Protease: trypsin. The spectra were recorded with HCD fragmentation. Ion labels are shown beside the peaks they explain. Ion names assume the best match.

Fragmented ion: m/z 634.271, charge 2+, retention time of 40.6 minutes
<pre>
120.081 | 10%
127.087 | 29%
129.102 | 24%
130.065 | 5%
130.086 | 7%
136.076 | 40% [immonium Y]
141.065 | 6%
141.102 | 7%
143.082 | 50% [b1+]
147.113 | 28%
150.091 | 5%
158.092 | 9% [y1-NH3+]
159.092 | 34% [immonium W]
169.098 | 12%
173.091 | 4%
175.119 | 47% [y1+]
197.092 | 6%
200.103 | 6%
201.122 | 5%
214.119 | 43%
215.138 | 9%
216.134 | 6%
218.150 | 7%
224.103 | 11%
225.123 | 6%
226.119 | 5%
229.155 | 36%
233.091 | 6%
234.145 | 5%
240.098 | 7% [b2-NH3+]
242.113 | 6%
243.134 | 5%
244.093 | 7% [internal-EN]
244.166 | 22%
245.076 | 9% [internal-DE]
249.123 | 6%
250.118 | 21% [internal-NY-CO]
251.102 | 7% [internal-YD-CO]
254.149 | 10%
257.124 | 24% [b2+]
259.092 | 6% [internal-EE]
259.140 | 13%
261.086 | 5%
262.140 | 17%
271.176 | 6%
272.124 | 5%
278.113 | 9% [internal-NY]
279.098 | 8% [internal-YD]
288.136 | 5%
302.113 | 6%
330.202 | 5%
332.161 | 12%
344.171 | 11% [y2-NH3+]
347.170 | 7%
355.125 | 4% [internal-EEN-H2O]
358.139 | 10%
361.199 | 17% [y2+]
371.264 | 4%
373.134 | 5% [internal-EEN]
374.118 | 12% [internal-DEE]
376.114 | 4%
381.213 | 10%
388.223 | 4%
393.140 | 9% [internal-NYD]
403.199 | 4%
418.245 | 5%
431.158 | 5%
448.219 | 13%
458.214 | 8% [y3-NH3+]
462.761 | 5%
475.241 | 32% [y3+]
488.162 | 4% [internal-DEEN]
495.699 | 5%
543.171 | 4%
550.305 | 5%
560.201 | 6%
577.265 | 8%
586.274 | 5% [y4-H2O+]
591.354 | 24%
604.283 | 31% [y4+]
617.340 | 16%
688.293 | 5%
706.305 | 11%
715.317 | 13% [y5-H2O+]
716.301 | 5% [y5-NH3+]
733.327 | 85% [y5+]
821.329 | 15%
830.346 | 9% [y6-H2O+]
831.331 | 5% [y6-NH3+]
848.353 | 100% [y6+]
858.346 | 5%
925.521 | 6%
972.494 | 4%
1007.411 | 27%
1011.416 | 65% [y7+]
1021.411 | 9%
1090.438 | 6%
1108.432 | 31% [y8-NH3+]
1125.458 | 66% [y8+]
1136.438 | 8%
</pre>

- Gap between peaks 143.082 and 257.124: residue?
  The match is asparagine (N): gap 114.042, residue mass 114.043.

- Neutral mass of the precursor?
  Evaluating 2 × (m/z − 1.00728) gives 1266.527 Da.

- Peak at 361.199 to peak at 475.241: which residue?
  Observed 114.042, residue mass 114.043, matched to asparagine (N).

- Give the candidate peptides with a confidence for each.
  [Carbamyl]-VNYDEENWR
Posterior probability: 99%

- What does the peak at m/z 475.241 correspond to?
  m/z 475.241 is labelled y3+, which refers to the last 3 residues (NWR), charge 1+.

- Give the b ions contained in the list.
  b1 and b2.

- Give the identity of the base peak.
  At m/z 848.353 the ion is y6+, which denotes the last 6 residues (DEENWR), charge 1+.

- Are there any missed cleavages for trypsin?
  No missed cleavages.